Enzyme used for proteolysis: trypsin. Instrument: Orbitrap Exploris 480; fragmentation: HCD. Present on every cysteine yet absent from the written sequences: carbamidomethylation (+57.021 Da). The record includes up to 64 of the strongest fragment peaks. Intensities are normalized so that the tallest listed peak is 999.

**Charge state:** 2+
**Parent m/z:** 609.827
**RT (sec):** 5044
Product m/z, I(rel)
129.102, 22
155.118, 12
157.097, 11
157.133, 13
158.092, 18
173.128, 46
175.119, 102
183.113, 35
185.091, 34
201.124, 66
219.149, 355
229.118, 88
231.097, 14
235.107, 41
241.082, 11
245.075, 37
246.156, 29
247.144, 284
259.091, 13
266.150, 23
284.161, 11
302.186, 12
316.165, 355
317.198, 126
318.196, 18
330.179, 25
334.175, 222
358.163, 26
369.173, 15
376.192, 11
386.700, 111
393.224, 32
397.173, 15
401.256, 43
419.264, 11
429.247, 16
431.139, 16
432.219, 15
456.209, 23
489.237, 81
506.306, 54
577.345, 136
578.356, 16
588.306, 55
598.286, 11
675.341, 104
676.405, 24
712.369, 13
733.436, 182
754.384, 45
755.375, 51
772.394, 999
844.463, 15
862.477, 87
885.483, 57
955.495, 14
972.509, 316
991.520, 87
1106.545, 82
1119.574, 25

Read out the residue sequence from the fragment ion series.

The precursor's neutral mass is 1217.639 Da, given m/z 609.827 and charge 2+.

y series, C-terminal end first, starting from the mass of water plus a proton (19.018):
y1 175.119: +156.101 = R
y2 246.156: +71.037 = A
y(n) 432.219: +186.063 = possibly W, or A + D, or E + G (order not shown)
y(n) 489.237: +57.018 = G
y(n) 588.306: +99.069 = V
y(n) 675.341: +87.035 = S
y(n) 772.394: +97.053 = P
y(n) 885.483: +113.089 = L/I
y(n) 972.509: +87.026 = S
y(n) 1119.574: +147.065 = F
Interval from the last y ion to the full peptide (MH+): 99.07 = V

b ladder, starting at 1.007 for a proton, read from the N-terminus:
b2 247.144: +246.137 = possibly F + V (order not shown)
b3 334.175: +87.031 = S

Reading, N- to C-terminus: VFSLPSVG[186.063 Da]AR (unresolved stretches are given as masses). I and L are not distinguished.

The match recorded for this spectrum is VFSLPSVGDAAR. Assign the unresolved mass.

The gap of 186.063 is DA, calculated 186.064.
The peptide's calculated mass is 1217.640 Da.

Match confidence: firm
Identified fragments:
772.394  y_8
316.165  b_3-H2O
219.149  a_2
972.509  y_10
247.144  b_2
334.175  b_3
386.700  y_8²⁺
675.341  y_7
175.119  y_1
489.237  y_5
201.124  int(SL)
885.483  y_9
588.306  y_6
173.128  int(SL-CO)
754.384  y_8-H2O
235.107  int(FS)
183.113  int(SL-H2O)
185.091  int(PS)
246.156  y_2
1119.574  y_11
456.209  int(PSVGD)
266.150  int(PSV-H2O)
129.102  int(VG-CO)
158.092  y_1-NH3
429.247  b_4-H2O
432.219  y_4
955.495  b_10-H2O
284.161  int(PSV)
157.097  int(VG)
Likely co-fragmented peptide: LDEEGVALFAR, 2+, precursor 610.32. Ions: b_2 229.118, b_3 358.163, y_3 393.224, y_4 506.306, y_5 577.345, y_7 733.436, y_8 862.477, y_9 991.520, y_10 1106.545